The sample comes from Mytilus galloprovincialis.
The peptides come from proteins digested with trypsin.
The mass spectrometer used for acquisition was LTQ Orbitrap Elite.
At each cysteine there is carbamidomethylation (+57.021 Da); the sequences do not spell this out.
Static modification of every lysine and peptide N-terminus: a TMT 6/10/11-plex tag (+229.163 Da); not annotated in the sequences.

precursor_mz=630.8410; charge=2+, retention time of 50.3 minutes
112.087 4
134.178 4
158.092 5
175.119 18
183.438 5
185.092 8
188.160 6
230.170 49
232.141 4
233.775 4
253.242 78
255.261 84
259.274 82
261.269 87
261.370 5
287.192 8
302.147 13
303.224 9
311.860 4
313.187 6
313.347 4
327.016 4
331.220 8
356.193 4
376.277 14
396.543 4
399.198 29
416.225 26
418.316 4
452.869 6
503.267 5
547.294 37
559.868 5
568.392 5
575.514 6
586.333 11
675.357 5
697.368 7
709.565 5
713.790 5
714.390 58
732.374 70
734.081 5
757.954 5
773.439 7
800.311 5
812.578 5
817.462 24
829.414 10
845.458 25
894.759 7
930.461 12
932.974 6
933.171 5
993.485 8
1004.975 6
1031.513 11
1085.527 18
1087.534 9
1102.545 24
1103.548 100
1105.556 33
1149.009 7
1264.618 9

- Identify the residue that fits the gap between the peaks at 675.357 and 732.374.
  With a residue mass of 57.021, glycine (G) matches the gap of 57.017.

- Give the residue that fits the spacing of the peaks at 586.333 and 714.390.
  A difference of 128.057 is observed; it matches glutamine (Q), residue mass 128.059.

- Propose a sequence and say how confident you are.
  1. TTDQGIPSGR (99%)

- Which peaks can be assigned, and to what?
  175.119 [y1], 232.141 [y2], 416.225 [y4], 586.333 [y6], 714.390 [y7], 829.414 [y8], 930.461 [y9], 331.220 [b1], 547.294 [b3], 675.357 [b4], 732.374 [b5], 845.458 [b6], 158.092 [y1-NH3], 302.147 [y3-NH3], 399.198 [y4-NH3], 697.368 [y7-NH3], 303.224 [a1], 817.462 [a6], 112.087 [Imm-R-NH3], 230.170 [intact tag]

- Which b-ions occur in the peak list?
  b1, b3, b4, b5 and b6.

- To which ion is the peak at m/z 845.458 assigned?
  You are looking at b6 at m/z 845.458, which corresponds to the first 6 residues (TTDQGI), charge 1+.

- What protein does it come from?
  Androglobin (MGAL_10B065436, A0A8B6EPP0), residues 1234 to 1243.